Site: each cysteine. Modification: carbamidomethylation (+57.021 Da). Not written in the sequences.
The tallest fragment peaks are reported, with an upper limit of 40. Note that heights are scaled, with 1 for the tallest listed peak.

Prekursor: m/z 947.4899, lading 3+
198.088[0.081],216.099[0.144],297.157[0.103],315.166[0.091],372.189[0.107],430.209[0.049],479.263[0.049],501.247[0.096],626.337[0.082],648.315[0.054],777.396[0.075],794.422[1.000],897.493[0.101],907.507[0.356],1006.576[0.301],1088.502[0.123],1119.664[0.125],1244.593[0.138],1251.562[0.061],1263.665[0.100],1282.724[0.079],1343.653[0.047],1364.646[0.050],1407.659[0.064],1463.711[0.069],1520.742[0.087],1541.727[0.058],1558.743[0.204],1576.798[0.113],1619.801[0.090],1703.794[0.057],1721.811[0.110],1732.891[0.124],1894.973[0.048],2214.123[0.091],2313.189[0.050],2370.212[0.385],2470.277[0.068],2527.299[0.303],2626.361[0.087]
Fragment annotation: 479.263 y4, 626.337 y5, 794.422 y7, 907.507 y8, 1006.576 y9, 1119.664 y10, 1282.724 y11, 2214.123 y19, 2313.189 y20, 2370.212 y21, 1263.665 y23++, 216.099 b2, 315.166 b3, 372.189 b4, 897.493 b9, 1558.743 b15, 1721.811 b16, 777.396 y7-NH3, 198.088 b2-H2O, 297.157 b3-H2O, 1541.727 b15-NH3, 1703.794 b16-H2O, 430.209 internal PAFN, 501.247 internal PAFNA, 648.315 internal PAFNAF
Best match: NTVGVGVNRPGCFAEYLVIPAFNAFK
Est. probability: 0.99
Chemical formula: C131H198N34O35S
Precursor mass error: -0.0 ppm
Matched intensity: 73%
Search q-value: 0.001
Protein match: L-threonine 3-dehydrogenase (tdh, A0ABD0BRP4)
Location: 109-134
Taxon: Enterobacter cloacae
Observed mass: 2839.448 Da
Order taken from the database: N1-T2, N8-R9, P10-E15, P20-A21, N23-K26

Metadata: The material is from Enterobacter cloacae. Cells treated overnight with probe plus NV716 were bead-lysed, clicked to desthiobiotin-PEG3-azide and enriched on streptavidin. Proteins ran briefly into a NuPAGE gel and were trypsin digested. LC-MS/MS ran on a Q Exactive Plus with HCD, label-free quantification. The digestion used trypsin. Which instrument? Q Exactive Plus. These are deconvoluted peaks, so an ion of higher charge, the precursor included, can appear at its 1+ m/z.